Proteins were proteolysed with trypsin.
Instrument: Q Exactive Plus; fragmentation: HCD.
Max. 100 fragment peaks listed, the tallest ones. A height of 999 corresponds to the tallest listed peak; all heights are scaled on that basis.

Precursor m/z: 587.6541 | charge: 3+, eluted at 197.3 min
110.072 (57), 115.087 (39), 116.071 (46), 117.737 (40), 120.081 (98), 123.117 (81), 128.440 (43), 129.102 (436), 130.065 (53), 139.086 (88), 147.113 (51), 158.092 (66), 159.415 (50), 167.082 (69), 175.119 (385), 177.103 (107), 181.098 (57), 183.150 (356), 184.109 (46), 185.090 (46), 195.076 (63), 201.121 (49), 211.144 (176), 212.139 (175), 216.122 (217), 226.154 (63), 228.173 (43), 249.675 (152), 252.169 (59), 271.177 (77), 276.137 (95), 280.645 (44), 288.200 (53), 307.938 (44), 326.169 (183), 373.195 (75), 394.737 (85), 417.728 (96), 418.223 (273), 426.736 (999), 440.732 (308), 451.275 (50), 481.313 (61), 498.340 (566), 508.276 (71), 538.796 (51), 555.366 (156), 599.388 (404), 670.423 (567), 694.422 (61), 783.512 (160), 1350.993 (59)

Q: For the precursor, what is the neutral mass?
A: The neutral mass is 1759.940 Da, from (m/z − 1.00728) × 3.

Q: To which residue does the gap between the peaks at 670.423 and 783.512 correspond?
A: The spacing comes out at 113.089. That corresponds to leucine or isoleucine (L/I), residue mass 113.084.

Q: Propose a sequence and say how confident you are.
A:
- KM[+15.9949]PLDLS[+79.9663]PLATPIIR - 99%

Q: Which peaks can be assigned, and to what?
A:
- y1, 175.119
- y2, 288.200
- y4, 498.340
- y4++, 249.675
- y5, 599.388
- y6, 670.423
- y7, 783.512
- b2, 276.137
- b3, 373.195
- y1-NH3, 158.092
- y2-NH3, 271.177
- y4-NH3, 481.313
- y13-H3PO4++, 694.422
- b2-CH4SO, 212.139
- b8-H3PO4++, 440.732
- int PLD, 326.169

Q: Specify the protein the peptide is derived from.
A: Cyclic AMP-dependent transcription factor ATF-2 (ATF2, P15336), residues 106 to 120.

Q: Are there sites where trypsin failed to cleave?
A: 1 missed: after K1.

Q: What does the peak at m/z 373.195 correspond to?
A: Peak at m/z 373.195, assigned b3: the first 3 residues (KMP), charge 1+.